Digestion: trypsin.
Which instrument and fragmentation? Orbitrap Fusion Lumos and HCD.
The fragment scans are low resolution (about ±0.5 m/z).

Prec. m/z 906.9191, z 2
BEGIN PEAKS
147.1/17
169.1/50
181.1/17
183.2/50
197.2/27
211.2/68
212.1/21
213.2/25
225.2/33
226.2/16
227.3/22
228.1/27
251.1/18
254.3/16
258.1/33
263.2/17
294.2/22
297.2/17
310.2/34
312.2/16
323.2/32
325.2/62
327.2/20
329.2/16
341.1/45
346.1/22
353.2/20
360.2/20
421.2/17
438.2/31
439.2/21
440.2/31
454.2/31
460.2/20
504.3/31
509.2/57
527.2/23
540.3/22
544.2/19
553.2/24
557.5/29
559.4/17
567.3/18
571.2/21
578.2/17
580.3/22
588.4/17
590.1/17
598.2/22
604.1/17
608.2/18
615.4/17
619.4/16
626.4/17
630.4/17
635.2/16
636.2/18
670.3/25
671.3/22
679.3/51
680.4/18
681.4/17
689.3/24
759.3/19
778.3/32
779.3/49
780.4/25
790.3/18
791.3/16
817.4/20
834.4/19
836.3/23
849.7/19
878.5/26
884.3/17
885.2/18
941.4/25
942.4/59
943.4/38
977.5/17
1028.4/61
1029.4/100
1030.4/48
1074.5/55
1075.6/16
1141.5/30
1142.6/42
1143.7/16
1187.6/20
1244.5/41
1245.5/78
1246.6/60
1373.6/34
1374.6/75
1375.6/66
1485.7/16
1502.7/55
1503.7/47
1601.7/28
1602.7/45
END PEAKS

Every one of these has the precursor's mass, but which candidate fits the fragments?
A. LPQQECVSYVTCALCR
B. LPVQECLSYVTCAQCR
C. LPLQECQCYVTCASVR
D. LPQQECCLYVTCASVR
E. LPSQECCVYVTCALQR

(B)

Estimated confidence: 90%
Annotation:
183.2 a2
211.2 b2
310.2 b3
421.2 b4-NH3
438.2 b4
567.3 b5
580.3 y5
670.3 b6
780.4 y7
943.4 y8
1030.4 y9
1375.6 y12
1503.7 y13
1602.7 y14